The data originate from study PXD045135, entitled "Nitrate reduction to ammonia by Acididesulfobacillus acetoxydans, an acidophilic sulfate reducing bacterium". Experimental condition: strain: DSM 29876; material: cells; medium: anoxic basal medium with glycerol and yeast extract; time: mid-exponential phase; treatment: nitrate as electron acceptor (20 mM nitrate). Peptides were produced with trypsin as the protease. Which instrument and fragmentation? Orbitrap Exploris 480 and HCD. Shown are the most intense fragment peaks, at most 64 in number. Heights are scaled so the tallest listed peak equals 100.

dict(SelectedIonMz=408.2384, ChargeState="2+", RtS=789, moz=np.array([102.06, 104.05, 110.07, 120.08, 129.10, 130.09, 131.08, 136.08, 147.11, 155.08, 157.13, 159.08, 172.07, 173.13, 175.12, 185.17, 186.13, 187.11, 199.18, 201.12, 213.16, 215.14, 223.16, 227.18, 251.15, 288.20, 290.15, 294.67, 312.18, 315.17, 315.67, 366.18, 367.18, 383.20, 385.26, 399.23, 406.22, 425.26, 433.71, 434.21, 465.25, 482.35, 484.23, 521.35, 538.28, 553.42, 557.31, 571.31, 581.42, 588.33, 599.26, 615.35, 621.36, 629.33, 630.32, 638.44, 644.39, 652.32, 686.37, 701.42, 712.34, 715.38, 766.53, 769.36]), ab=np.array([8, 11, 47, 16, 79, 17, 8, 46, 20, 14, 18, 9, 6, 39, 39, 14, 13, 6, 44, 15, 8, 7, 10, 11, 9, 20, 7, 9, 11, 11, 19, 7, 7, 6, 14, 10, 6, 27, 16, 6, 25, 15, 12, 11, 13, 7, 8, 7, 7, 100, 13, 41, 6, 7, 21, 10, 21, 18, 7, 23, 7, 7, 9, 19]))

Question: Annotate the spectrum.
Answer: y1 (175.12), y2 (288.20), y3 (385.26), y5 (615.35), b2 (201.12), a2 (173.13), parent-H2O 2+ (399.23), imm(E) (102.06)

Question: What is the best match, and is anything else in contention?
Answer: SLTEPLR, probability 0.90
Probable co-eluting peptide: IRVLVGKPGLDGHDR, 4+, precursor 408.74. Ions: y2 (290.15), b4 (482.35), y4 (484.23), b5 (581.42), y5 (599.26), b6 (638.44), y6 (712.34), b7 (766.53), y7 (769.36)